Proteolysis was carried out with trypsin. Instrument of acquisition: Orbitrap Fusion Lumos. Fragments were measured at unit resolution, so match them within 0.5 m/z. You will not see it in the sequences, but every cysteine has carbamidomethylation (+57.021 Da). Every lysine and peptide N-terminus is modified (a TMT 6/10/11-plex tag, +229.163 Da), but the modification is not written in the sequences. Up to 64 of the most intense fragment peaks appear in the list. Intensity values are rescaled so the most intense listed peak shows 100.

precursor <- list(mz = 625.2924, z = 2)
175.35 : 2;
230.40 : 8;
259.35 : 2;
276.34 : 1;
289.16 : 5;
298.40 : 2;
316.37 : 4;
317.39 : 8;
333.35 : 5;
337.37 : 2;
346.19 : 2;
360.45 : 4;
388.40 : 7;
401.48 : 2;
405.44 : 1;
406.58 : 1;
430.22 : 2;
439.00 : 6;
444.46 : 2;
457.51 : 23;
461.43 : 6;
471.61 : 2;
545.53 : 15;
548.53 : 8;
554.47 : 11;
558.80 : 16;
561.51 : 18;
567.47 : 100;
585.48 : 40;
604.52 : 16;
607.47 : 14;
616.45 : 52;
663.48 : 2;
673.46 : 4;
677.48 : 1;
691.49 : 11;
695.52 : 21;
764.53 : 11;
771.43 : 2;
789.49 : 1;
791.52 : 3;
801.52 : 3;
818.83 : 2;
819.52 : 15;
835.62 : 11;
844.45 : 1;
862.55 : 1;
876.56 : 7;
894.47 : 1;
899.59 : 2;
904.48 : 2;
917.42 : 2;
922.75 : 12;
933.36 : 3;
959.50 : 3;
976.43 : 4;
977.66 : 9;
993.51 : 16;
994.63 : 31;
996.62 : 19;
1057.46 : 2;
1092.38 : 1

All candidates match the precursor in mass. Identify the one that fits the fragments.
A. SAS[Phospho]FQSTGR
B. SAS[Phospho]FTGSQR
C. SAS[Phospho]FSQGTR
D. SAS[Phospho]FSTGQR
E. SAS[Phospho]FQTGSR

SAS[Phospho]FSQGTR, option C. b and y ions that find a matching peak: 9 for A, 7 for B, 12 for C, 10 for D and 7 for E.

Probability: 0.98
What each peak is: 276.34 y2 | 333.35 y3 | 461.43 y4 | 548.53 y5 | 695.52 y6 | 933.36 y8 | 317.39 b1 | 388.40 b2 | 789.49 b5 | 917.42 b6 | 316.37 y3-NH3 | 764.53 y7-H3PO4 | 835.62 y8-H3PO4 | 457.51 b3-H3PO4 | 604.52 b4-H3PO4 | 691.49 b5-H3PO4 | 771.43 b5-H2O | 819.52 b6-H3PO4 | 899.59 b6-H2O | 876.56 b7-H3PO4 | 977.66 b8-H3PO4 | 289.16 a1 | 360.45 a2 | 616.45 p-H2O^2